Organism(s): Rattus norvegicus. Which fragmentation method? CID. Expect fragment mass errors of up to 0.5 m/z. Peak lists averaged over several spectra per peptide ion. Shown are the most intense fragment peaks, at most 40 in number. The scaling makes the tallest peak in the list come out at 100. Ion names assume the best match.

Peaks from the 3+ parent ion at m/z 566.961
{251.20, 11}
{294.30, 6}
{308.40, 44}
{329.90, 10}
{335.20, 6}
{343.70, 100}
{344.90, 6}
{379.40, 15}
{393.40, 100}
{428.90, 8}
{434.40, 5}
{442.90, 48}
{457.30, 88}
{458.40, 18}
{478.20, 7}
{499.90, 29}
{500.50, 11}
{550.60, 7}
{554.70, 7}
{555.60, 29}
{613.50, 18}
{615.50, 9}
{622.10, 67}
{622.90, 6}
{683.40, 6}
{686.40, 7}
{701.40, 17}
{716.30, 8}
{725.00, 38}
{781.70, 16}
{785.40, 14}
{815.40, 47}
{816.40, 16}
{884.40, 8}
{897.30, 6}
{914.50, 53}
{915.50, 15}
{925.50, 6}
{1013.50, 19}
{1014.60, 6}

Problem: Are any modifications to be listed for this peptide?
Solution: Nope.

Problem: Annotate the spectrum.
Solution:
| m/z | ion |
|---|---|
| 457.30 | y4 |
| 701.40 | y6 |
| 815.40 | y7 |
| 914.50 | y8 |
| 1013.50 | y9 |
| 725.00 | y13^2 |
| 781.70 | y14^2 |
| 251.20 | b2 |
| 615.50 | b5 |
| 308.40 | b5^2 |
| 686.40 | b6 |
| 343.70 | b6^2 |
| 785.40 | b7 |
| 393.40 | b7^2 |
| 442.90 | b8^2 |
| 499.90 | b9^2 |
| 622.10 | b11^2 |
| 683.40 | y6-H2O |
| 555.60 | b10-H2O^2 |
| 458.40 | y4 iso1 |
| 816.40 | y7 iso1 |
| 915.50 | y8 iso1 |
| 1014.60 | y9 iso1 |

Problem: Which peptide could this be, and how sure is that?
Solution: HIINHAVVNEDPNAR
Match confidence: 0.99

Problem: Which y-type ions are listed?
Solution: y4, y6, y7, y8, y9, y13 and y14.

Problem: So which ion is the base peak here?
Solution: m/z 343.70 = b6^2; the first 6 residues (HIINHA), charge 2+.